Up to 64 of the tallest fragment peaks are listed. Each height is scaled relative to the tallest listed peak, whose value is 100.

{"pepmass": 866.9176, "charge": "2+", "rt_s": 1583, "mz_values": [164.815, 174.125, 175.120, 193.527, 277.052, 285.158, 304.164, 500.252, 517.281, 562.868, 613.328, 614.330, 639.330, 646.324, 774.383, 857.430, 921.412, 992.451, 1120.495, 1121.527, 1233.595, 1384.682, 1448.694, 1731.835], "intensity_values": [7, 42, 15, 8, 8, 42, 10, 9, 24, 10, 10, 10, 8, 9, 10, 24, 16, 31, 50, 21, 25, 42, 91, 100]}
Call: (+57.02)-VQSQLQAM(+15.99)QENVER - more likely than not, 65%
Marked peaks:
175.12 y1+
304.16 y2+
517.28 y4+
646.32 y5+
774.38 y6+
921.41 y7+
992.45 y8+
1120.50 y9+
1233.60 y10+
1448.69 y12+
285.16 b2+
500.25 b4+
613.33 b5+

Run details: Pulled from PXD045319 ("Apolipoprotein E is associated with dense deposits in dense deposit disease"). The sample was prepared from Homo sapiens. Sample conditions: material: laser-microdissected glomeruli (FFPE kidney biopsy); clinical group: C3 glomerulonephritis. Proteins were cut into peptides with trypsin.